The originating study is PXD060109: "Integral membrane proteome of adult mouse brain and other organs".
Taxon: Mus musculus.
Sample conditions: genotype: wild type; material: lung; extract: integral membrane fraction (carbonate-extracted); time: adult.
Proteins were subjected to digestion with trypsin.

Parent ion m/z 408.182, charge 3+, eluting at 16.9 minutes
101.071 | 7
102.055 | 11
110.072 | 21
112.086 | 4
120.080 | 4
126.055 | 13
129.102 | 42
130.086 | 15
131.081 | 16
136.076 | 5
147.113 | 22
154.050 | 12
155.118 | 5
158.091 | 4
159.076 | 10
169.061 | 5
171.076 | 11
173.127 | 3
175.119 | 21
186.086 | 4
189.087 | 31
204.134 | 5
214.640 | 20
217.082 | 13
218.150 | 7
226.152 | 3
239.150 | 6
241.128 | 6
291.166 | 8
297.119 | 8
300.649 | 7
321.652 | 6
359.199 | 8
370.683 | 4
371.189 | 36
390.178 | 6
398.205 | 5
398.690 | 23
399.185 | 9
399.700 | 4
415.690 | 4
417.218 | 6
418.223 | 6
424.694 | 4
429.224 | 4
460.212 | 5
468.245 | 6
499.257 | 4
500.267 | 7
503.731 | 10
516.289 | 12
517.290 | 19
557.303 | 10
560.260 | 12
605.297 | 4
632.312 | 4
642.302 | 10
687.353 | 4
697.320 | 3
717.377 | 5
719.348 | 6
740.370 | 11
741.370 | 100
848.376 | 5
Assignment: SESAENHSYAK
Certainty: 99%
Chemical formula: C50H75N15O21; Calculated mass: 1221.5262 Da; Explained intensity: 30%; Backbone bonds with an ion: 8 of 10; Organism: Mus musculus; Measured neutral mass: 1221.524 Da; Residues the ladder does not order: S1-E2, S8-Y9
Ion assignments: 102.055 [imm(E)], 110.072 [imm(H)], 129.102 [y1-18], 130.086 [y1-17], 136.076 [imm(Y)], 147.113 [y1], 189.087 [a2], 217.082 [b2], 218.150 [y2], 415.690 [y7-18^2+], 424.694 [y7^2+], 460.212 [y8^2+], 468.245 [y4], 503.731 [y9^2+], 605.297 [y5], 719.348 [y6], 848.376 [y7]